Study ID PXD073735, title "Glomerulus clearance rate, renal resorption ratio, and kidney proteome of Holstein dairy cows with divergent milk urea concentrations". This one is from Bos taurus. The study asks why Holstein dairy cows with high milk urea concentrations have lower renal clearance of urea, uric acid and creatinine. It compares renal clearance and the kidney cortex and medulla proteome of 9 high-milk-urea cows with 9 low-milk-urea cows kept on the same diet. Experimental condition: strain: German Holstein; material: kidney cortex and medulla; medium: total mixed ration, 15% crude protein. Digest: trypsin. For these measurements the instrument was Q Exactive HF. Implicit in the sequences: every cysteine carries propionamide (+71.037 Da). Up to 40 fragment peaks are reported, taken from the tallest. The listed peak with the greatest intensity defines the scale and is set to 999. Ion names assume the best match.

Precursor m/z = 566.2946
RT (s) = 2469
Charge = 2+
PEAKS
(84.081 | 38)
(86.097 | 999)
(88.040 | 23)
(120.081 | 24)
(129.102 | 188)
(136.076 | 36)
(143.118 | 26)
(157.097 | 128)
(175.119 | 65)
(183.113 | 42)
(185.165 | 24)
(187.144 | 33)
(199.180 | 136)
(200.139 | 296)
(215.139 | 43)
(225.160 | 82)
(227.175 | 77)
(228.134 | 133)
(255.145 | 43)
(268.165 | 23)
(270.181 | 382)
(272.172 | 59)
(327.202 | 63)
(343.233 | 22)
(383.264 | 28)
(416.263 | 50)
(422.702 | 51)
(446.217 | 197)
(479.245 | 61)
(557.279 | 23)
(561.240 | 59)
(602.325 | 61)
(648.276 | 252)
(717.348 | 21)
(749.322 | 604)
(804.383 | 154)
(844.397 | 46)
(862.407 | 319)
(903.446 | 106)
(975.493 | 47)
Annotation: 175.119: y1 +R, 272.172: y2 +P, 446.217: y3 +C, 561.240: y4 +D, 648.276: y5 +S, 749.322: y6 +T, 862.407: y7 +L, 975.493: y8 +I, 157.097: b2 +GV, 270.181: b3 +I, 383.264: b4 +L, 255.145: y2-NH3, 844.397: y7-H2O, 422.702: y7-H2O(2+), 479.245: y8-H2O(2+), 129.102: a2, 187.144: int LT-CO, 199.180: int IL-CO, 215.139: int LT, 227.175: int IL, 86.097: immonium L/I, 88.040: immonium D
Peptide matches: {"GVILTSDCPR": 0.99}
Molecular formula: C47H82N14O16S
Mass error: -0.7 ppm
Matched intensity: 76%
Backbone bonds with an ion: 8 of 9
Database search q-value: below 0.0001
Precursor neutral mass: 1130.575 Da
Order not shown by the fragments: G1-V2
Probable co-eluting peptide: NLVSDADIQR [z=2] - 228.134: b2, 327.202: b3, 416.263: y3, 602.325: y5, 717.348: y6, 804.383: y7, 903.446: y8